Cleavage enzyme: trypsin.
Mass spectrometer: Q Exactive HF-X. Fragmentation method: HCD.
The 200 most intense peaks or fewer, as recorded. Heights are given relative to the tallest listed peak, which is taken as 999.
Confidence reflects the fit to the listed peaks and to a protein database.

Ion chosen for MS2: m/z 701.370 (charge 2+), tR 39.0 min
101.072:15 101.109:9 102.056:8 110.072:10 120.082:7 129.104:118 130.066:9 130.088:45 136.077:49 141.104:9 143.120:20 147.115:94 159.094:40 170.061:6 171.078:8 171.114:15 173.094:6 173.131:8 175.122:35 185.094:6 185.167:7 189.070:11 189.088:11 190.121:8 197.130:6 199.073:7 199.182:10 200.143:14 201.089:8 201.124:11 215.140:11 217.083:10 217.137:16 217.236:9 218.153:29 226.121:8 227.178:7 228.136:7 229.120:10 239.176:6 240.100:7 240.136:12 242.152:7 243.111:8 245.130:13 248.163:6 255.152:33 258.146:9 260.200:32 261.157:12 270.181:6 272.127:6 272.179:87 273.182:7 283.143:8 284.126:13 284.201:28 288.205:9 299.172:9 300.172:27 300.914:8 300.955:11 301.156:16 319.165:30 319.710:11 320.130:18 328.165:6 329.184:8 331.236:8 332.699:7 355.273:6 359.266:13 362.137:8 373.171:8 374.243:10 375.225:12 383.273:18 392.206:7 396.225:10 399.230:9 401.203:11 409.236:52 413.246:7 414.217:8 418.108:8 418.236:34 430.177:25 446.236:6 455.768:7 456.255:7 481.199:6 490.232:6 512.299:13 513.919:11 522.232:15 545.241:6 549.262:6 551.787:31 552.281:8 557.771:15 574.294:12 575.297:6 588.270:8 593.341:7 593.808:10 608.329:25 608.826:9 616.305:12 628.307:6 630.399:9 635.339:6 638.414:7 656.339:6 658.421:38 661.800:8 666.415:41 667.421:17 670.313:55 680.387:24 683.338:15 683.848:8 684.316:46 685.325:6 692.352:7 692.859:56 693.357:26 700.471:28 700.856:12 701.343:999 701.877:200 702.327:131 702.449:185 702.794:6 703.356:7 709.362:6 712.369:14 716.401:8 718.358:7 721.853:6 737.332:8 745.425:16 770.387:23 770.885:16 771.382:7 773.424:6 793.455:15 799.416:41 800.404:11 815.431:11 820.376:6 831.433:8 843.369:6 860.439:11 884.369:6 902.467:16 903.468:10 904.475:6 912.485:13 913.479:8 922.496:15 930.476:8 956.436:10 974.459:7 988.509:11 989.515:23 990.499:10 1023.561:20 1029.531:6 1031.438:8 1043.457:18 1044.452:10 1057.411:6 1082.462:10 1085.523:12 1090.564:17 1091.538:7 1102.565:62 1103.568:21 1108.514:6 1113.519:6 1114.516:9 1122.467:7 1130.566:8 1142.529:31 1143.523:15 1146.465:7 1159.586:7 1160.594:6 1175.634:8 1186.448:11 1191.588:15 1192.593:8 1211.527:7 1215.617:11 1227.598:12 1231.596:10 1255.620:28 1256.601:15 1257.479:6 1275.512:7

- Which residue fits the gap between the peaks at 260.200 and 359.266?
  That is a gap of 99.066, so it matches valine (V) (residue mass 99.068).

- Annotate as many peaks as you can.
  y1 = 147.115 | y2 = 260.200 | y3 = 359.266 | y5 = 630.399 | y6 = 745.425 | y7 = 860.439 | y8 = 988.509 | y9 = 1102.565 | y9++ = 551.787 | y10 = 1215.617 | y10++ = 608.329 | b2 = 300.172 | b3 = 414.217 | b8 = 1043.457 | b8++ = 522.232 | b9 = 1142.529 | b10 = 1255.620 | b10++ = 628.307 | y1-H2O = 129.104 | y1-NH3 = 130.088 | y9-NH3 = 1085.523 | a2 = 272.179 | p-H2O++ = 692.352 | p-NH3++ = 692.859 | imm Q = 101.072 | imm K = 101.109 | imm W = 159.094 | a2 isotope = 273.182 | y10++ isotope = 608.826 | p-NH3++ isotope = 693.357 | b8 isotope = 1044.452 | y9 isotope = 1103.568 | b9 isotope = 1143.523

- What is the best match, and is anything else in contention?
  - WLNQDDRDVIK: 0.99

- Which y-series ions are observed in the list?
  y1, y2, y3, y5, y6, y7, y8, y9 and y10.